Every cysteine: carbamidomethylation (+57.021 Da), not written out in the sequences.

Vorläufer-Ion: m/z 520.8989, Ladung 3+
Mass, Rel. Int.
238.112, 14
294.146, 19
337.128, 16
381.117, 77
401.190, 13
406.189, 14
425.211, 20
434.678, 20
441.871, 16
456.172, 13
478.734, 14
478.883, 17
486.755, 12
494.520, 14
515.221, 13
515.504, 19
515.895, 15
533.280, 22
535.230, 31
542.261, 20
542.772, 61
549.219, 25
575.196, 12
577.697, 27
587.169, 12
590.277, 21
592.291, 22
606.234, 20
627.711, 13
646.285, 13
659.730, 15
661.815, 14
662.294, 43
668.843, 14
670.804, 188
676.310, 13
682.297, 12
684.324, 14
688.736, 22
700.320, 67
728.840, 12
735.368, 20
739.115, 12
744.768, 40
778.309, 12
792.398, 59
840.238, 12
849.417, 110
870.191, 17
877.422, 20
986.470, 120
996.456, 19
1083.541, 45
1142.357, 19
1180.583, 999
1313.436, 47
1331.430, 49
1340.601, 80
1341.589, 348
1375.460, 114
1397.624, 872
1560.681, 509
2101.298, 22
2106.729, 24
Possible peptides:
1. YGCPPHGGGGFGLER: 99%
Mods: only the fixed ones
Formula: C68H97N21O20S
Calculated mass: 1559.6939 Da
Precursor error: -12.2 ppm
Intensity explained: 69%
Backbone bonds with an ion: 8 of 14
Protein's organism: Periconia digitata
Measured neutral mass: 1559.675 Da
Order taken from the database: G9-R15
Fragment ions:
381.117 → b3
425.211 → y9^2+
515.221 → precursor-17^3+
542.261 → y11^2+
661.815 → y13-18^2+
662.294 → y13-17^2+
670.804 → y13^2+
735.368 → y7
792.398 → y8
849.417 → y9
986.470 → y10
1083.541 → y11
1180.583 → y12
1340.601 → y13
1397.624 → y14
1560.681 → precursor

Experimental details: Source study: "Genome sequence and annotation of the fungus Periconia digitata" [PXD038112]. This sample is of Periconia digitata origin. The sample: strain: Y3 (CNCM I-4278); material: mycelium. Protease used: trypsin. The mass spectrometer used for acquisition was timsTOF Pro.